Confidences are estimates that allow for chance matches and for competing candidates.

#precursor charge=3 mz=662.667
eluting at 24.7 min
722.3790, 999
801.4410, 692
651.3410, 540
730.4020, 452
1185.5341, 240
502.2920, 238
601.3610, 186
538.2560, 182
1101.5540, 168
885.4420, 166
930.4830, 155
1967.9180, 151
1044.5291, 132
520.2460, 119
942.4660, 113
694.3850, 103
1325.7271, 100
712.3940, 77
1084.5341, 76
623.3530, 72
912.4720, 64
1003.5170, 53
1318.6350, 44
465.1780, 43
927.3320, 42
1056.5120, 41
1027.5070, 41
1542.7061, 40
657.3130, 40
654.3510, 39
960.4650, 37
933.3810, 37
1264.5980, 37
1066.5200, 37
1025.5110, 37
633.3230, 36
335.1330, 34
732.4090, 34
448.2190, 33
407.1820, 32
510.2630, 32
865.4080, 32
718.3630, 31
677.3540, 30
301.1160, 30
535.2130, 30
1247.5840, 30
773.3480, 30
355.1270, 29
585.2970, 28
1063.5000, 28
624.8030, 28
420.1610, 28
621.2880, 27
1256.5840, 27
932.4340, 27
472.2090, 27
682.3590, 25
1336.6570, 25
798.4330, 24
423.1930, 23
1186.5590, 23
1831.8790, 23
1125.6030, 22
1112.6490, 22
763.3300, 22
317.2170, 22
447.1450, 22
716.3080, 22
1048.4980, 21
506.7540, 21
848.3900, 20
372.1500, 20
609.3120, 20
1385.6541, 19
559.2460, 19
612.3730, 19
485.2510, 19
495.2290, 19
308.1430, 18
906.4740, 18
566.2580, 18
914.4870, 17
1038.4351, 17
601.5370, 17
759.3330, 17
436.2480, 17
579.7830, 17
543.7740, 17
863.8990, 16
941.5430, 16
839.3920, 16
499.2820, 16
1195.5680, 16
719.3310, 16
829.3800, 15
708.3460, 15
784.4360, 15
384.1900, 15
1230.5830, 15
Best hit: HIDTALAYGNEAEVGQGIK
Confidence: 0.99
Close rivals: n/a
Modified residues: none
Molecular formula: C86H136N24O30
Matched intensity: 72%
Cleavages seen: 12 of 18
From protein: NADP-dependent oxidoreductase domain-containing protein (PDIGIT_LOCUS15734, A0A9W4UUD7)
Residues: 114-132
Annotated peaks:
722.3790 → b7+
801.4410 → y8+
651.3410 → b6+
730.4020 → y7+
1185.5341 → b11+
502.2920 → y5+
601.3610 → y6+
538.2560 → b5+
1101.5540 → y11+
885.4420 → b8+
930.4830 → y9+
1044.5291 → y10+
520.2460 → b5-H2O+
942.4660 → b9+
694.3850 → a7+
712.3940 → y7-H2O+
1084.5341 → y11-NH3+
912.4720 → y9-H2O+
1318.6350 → y13-NH3+
1056.5120 → b10+
1027.5070 → y10-NH3+
1264.5980 → y12+
633.3230 → b6-H2O+
335.1330 → internal YGN
510.2630 → a5+
1247.5840 → y12-NH3+
1256.5840 → b12+
1831.8790 → y18-NH3+
317.2170 → y3+
372.1500 → internal GNEA
1385.6541 → b13+
863.8990 → b17++

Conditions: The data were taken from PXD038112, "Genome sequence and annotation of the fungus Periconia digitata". This sample is of Periconia digitata origin. Sample details: strain: Y3 (CNCM I-4278); material: mycelium. Proteolysis was carried out with trypsin. The spectra were recorded on timsTOF Pro.